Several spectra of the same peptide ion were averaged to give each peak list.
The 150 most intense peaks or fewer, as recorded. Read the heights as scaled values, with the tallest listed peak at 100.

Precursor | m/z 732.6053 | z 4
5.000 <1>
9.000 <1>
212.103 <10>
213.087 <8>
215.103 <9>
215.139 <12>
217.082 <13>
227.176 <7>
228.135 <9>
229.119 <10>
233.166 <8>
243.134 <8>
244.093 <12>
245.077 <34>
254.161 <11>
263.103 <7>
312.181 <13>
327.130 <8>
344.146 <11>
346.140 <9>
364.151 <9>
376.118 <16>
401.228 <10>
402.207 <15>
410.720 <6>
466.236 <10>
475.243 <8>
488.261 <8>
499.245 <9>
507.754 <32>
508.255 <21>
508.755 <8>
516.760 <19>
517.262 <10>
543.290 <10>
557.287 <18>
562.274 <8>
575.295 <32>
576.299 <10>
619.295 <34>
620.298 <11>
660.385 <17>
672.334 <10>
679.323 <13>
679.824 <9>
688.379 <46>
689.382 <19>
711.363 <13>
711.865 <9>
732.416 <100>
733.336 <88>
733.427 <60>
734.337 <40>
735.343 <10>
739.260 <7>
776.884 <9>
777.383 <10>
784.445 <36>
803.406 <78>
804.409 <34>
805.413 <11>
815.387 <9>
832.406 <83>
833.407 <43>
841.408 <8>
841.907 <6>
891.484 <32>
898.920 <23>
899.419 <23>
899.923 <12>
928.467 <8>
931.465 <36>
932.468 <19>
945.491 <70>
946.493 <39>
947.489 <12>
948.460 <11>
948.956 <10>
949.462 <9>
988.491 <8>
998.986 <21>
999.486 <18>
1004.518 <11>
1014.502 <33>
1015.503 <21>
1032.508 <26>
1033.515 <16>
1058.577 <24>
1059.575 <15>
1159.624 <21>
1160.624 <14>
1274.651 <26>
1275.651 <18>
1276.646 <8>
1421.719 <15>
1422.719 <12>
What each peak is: 312.181 (y2), 475.243 (y3), 562.274 (y4), 619.295 (y5), 832.406 (y7), 945.491 (y8), 1058.577 (y9), 1159.624 (y10), 1274.651 (y11), 1421.719 (y12), 711.363 (y12^2), 776.884 (y13^2), 841.408 (y14^2), 898.920 (y15^2), 948.460 (y16^2), 998.986 (y17^2), 254.161 (b2), 401.228 (b3), 488.261 (b4), 575.295 (b5), 688.379 (b6), 803.406 (b7), 402.207 (b7^2), 931.465 (b8), 466.236 (b8^2), 1032.508 (b9), 516.760 (b9^2), 815.387 (y7-NH3), 928.467 (y8-NH3), 557.287 (b5-H2O), 1014.502 (b9-H2O), 507.754 (b9-H2O^2), 679.323 (b12-H2O^2), 660.385 (a6), 1004.518 (a9), 215.103 (int VD), 215.139 (int TL), 217.082 (int DT), 227.176 (int LL), 229.119 (int LD), 244.093 (int DQ), 245.077 (int DE), 263.103 (int FD), 344.146 (int VDE), 346.140 (int FDT-H2O), 364.151 (int FDT), 376.118 (int DEM), 508.255 (b9-H2O^2 isotope), 508.755 (b9-H2O^2 2nd isotope), 517.262 (b9^2 isotope), 576.299 (b5 isotope), 620.298 (y5 isotope), 679.824 (b12-H2O^2 isotope), 689.382 (b6 isotope), 711.865 (y12^2 isotope), 777.383 (y13^2 isotope), 804.409 (b7 isotope), 805.413 (b7 2nd isotope), 833.407 (y7 isotope), 841.907 (y14^2 isotope), 899.419 (y15^2 isotope), 899.923 (y15^2 2nd isotope), 932.468 (b8 isotope), 946.493 (y8 isotope), 947.489 (y8 2nd isotope), 948.956 (y16^2 isotope), 949.462 (y16^2 2nd isotope), 999.486 (y17^2 isotope), 1015.503 (b9-H2O isotope), 1033.515 (b9 isotope), 1059.575 (y9 isotope), 1160.624 (y10 isotope), 1275.651 (y11 isotope), 1276.646 (y11 2nd isotope), 1422.719 (y12 isotope)
Interpretation: RPFSSLDQTVDEMFDTLLVNGSYHR - high, 99%
Formula: C128H195N35O42S
Calculated mass: 2926.3920 Da
Intensity explained: 75%
Cleavages seen: 21 of 24
From protein: PEP-dependent dihydroxyacetone kinase, dihydroxyacetone-binding subunit DhaK (dhaK, P76015)
Residues: 226-250
Organism: Escherichia coli

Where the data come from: The sample was obtained from Escherichia coli. Fragmentation = HCD.